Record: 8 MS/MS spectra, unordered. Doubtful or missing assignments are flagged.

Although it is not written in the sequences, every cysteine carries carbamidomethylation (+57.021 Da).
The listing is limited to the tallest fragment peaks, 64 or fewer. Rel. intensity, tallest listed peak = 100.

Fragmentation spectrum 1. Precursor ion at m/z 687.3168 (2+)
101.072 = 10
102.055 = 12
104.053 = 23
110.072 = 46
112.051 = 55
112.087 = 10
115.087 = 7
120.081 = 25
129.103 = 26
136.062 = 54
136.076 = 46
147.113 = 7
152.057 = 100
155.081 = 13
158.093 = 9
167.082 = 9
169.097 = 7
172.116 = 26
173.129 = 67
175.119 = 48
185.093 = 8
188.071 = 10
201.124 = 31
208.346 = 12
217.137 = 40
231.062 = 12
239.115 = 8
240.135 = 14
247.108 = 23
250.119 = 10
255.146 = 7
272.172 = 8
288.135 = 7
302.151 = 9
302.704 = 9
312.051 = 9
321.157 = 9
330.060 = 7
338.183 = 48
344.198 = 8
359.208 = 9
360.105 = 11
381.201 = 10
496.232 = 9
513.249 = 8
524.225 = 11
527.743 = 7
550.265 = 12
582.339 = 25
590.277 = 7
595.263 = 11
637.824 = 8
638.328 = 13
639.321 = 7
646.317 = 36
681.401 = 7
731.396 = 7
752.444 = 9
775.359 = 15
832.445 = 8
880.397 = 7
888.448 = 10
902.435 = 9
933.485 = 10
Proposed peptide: unknown

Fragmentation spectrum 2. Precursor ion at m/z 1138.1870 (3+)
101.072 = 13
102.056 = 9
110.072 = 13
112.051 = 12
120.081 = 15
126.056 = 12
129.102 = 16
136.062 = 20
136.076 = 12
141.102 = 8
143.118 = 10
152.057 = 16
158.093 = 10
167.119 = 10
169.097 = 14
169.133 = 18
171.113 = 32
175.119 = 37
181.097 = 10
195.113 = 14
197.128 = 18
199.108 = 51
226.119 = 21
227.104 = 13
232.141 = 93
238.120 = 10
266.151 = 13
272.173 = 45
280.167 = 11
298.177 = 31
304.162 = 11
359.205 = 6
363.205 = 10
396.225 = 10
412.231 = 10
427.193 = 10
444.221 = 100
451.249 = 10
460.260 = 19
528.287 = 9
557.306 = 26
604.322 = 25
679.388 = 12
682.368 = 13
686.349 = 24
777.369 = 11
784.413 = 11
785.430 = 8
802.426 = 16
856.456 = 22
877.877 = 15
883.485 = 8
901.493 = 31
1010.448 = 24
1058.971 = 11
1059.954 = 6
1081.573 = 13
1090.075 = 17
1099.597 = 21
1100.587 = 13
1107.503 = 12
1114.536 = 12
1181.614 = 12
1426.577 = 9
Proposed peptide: no peptide assigned

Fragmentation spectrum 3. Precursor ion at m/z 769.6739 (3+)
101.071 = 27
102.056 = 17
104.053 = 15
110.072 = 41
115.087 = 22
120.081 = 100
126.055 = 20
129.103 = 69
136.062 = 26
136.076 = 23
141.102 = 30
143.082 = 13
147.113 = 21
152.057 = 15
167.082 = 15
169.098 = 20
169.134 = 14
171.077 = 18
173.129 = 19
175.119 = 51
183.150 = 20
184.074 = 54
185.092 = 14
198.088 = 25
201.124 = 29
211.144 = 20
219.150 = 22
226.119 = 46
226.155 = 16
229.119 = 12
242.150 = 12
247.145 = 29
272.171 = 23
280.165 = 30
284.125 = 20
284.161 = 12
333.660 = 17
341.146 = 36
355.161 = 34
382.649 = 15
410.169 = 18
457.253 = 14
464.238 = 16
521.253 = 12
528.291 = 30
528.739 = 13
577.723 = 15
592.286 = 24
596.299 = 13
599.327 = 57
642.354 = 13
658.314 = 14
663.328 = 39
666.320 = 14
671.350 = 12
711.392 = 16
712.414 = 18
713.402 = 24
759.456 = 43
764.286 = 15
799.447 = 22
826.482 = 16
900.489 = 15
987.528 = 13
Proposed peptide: unidentified

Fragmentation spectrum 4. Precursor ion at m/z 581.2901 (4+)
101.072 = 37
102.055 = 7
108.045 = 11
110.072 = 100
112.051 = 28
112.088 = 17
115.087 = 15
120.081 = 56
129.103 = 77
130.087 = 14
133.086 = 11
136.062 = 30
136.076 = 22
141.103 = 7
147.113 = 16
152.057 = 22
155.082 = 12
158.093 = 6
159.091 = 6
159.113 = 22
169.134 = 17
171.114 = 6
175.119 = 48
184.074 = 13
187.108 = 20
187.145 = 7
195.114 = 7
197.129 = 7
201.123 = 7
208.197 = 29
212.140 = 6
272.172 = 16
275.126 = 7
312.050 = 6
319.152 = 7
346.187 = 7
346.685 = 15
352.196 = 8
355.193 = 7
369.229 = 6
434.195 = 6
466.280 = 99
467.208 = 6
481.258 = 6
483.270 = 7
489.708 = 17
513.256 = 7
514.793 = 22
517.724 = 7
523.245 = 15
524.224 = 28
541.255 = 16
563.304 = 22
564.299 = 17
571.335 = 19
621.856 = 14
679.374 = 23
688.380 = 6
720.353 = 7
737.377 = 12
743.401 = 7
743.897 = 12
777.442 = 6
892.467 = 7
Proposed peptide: not identified

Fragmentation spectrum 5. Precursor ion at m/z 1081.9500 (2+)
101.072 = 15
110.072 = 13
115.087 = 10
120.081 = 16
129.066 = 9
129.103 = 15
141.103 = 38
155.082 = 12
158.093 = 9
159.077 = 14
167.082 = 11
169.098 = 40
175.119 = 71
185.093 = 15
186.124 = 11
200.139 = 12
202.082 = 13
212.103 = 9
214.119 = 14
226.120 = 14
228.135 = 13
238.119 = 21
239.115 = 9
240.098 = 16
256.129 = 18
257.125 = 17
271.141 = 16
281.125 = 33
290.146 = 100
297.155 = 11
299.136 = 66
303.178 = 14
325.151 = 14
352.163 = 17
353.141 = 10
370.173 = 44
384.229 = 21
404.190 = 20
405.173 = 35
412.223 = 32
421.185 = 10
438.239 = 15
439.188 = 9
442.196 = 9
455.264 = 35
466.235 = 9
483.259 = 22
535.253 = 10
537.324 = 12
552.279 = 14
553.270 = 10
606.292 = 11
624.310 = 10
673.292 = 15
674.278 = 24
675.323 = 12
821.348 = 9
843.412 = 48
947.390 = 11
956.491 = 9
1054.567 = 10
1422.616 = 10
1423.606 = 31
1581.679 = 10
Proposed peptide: LPSNPNLYGLGEHS[Phospho]DS[Phospho]FR
Reliability: outside chance, 15%
Next best: LPSNPNLY[Phospho]GLGEHS[Phospho]DSFR (outside chance, 10%)
Same sequence; the site is what is uncertain.
Marked peaks (top candidate): 110.072 [immonium H]; 120.081 [immonium F]; 158.093 [y_1-NH3]; 175.119 [y_1]; 412.223 [b_4]; 606.292 [b_6-NH3]; 956.491 [b_9]

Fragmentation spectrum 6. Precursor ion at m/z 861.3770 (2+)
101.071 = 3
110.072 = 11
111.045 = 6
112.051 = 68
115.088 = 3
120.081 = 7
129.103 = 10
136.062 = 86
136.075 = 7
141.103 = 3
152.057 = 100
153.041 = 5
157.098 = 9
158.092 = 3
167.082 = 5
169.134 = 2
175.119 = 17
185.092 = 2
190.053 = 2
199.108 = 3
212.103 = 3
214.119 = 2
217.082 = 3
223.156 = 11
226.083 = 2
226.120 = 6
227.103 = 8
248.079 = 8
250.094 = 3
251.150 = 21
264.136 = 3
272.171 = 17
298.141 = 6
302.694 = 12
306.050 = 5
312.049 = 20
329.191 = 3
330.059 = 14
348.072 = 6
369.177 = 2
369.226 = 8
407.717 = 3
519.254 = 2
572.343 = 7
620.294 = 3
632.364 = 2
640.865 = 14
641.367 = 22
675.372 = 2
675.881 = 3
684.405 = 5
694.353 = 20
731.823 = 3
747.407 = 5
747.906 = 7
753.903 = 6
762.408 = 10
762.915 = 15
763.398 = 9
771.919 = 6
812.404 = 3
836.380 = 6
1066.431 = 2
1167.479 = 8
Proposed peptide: not identified

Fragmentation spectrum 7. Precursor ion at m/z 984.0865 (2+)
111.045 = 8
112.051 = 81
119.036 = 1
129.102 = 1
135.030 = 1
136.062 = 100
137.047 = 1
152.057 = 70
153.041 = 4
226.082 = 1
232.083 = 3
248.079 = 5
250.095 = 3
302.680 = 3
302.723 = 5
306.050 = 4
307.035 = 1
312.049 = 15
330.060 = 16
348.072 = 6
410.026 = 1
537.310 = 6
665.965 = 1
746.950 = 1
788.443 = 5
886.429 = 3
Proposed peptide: no reliable match

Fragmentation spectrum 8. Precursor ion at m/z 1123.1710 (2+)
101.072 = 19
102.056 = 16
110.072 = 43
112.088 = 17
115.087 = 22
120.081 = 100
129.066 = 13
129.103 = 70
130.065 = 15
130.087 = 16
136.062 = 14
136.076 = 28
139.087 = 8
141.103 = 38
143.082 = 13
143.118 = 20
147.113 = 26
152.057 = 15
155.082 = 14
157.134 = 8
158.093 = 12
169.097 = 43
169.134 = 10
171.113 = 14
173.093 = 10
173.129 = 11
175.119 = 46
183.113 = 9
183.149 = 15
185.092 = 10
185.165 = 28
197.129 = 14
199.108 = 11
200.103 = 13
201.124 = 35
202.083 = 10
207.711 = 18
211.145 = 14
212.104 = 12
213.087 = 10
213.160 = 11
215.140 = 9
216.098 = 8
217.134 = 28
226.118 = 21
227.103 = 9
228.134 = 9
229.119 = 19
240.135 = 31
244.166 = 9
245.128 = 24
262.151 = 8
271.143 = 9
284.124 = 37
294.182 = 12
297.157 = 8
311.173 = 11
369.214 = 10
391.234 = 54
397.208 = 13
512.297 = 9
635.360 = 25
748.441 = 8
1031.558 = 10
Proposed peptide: unknown

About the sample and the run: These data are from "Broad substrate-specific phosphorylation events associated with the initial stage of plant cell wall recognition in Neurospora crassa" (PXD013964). Species sampled: Neurospora crassa. Digestion enzyme: trypsin. Acquisition was done on Q Exactive.